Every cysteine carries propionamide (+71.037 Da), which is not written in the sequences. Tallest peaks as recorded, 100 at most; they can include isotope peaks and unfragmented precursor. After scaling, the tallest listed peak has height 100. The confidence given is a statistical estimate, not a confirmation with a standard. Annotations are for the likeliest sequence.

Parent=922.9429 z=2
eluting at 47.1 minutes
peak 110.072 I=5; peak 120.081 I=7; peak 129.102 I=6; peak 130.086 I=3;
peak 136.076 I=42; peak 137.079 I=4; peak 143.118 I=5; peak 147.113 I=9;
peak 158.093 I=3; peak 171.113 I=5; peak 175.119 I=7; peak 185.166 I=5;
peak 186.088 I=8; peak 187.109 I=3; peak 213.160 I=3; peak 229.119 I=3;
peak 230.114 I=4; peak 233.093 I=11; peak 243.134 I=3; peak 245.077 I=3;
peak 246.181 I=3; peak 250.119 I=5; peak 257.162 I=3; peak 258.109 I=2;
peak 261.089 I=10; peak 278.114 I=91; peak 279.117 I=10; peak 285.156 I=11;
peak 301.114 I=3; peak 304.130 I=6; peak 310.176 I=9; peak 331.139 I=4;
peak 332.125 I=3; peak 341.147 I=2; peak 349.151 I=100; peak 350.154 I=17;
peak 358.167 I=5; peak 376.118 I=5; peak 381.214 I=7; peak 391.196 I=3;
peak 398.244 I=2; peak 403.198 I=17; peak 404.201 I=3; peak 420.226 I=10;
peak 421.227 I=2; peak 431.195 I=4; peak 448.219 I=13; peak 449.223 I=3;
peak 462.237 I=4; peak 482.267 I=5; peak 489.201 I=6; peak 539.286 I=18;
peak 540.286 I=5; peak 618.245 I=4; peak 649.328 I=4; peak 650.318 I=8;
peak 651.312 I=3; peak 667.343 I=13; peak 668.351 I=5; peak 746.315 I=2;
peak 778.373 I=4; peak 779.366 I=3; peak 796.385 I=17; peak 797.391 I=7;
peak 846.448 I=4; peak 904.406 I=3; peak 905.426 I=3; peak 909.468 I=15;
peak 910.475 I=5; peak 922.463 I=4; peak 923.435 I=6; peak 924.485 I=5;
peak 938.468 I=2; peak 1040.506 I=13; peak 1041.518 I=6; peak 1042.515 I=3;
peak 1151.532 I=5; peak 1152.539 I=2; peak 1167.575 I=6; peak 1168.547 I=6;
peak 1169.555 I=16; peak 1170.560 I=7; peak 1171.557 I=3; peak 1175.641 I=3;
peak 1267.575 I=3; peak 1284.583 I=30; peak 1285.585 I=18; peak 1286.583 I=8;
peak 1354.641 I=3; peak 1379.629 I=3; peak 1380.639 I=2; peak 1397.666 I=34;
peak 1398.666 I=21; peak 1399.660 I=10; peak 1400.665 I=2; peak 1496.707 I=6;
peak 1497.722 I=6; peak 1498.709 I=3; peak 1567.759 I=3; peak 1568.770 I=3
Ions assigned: 147.113 is y1; 310.176 is y2; 381.214 is y3; 482.267 is y4; 539.286 is y5; 667.343 is y6; 796.385 is y7; 909.468 is y8; 1040.506 is y9; 1169.555 is y10; 1284.583 is y11; 1397.666 is y12; 1567.759 is y14; 278.114 is b2; 349.151 is b3; 448.219 is b4; 129.102 is y1-H2O; 130.086 is y1-NH3; 649.328 is y6-H2O; 650.318 is y6-NH3; 778.373 is y7-H2O; 779.366 is y7-NH3; 1151.532 is y10-H2O; 261.089 is b2-NH3; 331.139 is b3-H2O; 332.125 is b3-NH3; 431.195 is b4-NH3; 250.119 is a2; 420.226 is a4; 143.118 is int. AV-CO; 158.093 is int. NA-CO; 171.113 is int. AV; 185.166 is int. VI-CO; 186.088 is int. NA; 213.160 is int. VI; 229.119 is int. ID; 230.114 is int. GTA; 243.134 is int. LE; 245.077 is int. DE; 258.109 is int. EQ; 285.156 is int. NAV; 376.118 is int. DEM; 398.244 is int. NAVI; 489.201 is int. IDEM; 136.076 is Y immonium; 137.079 is Y immonium isotope; 279.117 is b2 isotope; 350.154 is b3 isotope; 421.227 is a4 isotope; 449.223 is b4 isotope; 540.286 is y5 isotope; 668.351 is y6 isotope; 797.391 is y7 isotope; 910.475 is y8 isotope; 1041.518 is y9 isotope; 1042.515 is y9 2nd isotope; 1152.539 is y10-H2O isotope; 1170.560 is y10 isotope; 1171.557 is y10 2nd isotope; 1285.585 is y11 isotope; 1286.583 is y11 2nd isotope; 1398.666 is y12 isotope; 1399.660 is y12 2nd isotope; 1400.665 is y12 3rd isotope; 1568.770 is y14 isotope
Candidates, best first:
  YNAVIDEMLEQGTAYK | 99%
Modified residues: none
Cleavages seen: 14 of 15
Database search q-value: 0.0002
Neutral mass: 1843.871 Da
Order not fixed by the main ion series: Y1-N2

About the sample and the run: The digestion used trypsin. Note that the instrument was Q Exactive.